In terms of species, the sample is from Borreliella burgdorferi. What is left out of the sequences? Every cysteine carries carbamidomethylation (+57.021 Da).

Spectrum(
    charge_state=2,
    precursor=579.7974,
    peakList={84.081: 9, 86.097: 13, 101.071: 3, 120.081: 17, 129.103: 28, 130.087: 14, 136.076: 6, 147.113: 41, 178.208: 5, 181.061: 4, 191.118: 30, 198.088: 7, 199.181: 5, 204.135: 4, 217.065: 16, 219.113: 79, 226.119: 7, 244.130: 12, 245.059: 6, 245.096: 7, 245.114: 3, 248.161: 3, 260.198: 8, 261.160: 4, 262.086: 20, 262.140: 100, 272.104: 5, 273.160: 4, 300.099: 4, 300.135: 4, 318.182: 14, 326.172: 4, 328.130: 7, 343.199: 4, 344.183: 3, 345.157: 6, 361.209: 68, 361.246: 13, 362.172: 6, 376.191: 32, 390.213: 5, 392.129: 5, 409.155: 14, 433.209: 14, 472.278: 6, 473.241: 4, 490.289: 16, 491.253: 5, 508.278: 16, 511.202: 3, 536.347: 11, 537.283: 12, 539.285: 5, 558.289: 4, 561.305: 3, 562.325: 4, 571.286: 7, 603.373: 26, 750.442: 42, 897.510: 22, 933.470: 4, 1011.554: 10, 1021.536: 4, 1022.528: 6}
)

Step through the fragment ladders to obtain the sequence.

The precursor sits at m/z 579.7974 with charge 2+, so the neutral mass is 1157.580 Da.

y ions, from the C-terminus, starting at water plus a proton (19.018):
y1 147.113: +128.095 = K
y2 260.198: +113.085 = L/I
y3 361.246: +101.048 = T
y4 490.289: +129.043 = E
y5 603.373: +113.084 = L/I
y6 750.442: +147.069 = F
y7 897.510: +147.068 = F
y8 1011.554: +114.044 = N
What remains between the final y ion and the whole peptide (MH+)? 147.03 = M(+15.99)

In the b series, reading runs from the N-terminus and begins at a proton (1.007):
b2 262.086: +261.079 = a mass that would fit C(+57.02) + T, or M(+15.99) + N
b3 409.155: +147.069 = F

Record: peptide M[+15.9949]NFFIETLK, matched; mass 1157.579 Da, calculated. The steps do not tell L from I, so the letters chosen there are not shown by the ladders.

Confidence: 0.99
Assignments: 84.081 = imm. K-NH3, 86.097 = imm. L/I, 120.081 = imm. F, 129.103 = y1-H2O+, 130.087 = y1-NH3+, 147.113 = y1+, 198.088 = b2-CH4SO+, 245.059 = b2-NH3+, 260.198 = y2+, 262.086 = b2+, 326.172 = IET-H2O internal, 344.183 = IET internal, 345.157 = b3-CH4SO+, 361.246 = y3+, 392.129 = b3-NH3+, 409.155 = b3+, 472.278 = y4-H2O+, 490.289 = y4+, 491.253 = FIET internal, 571.286 = p-NH3++, 603.373 = y5+, 750.442 = y6+, 897.510 = y7+, 1011.554 = y8+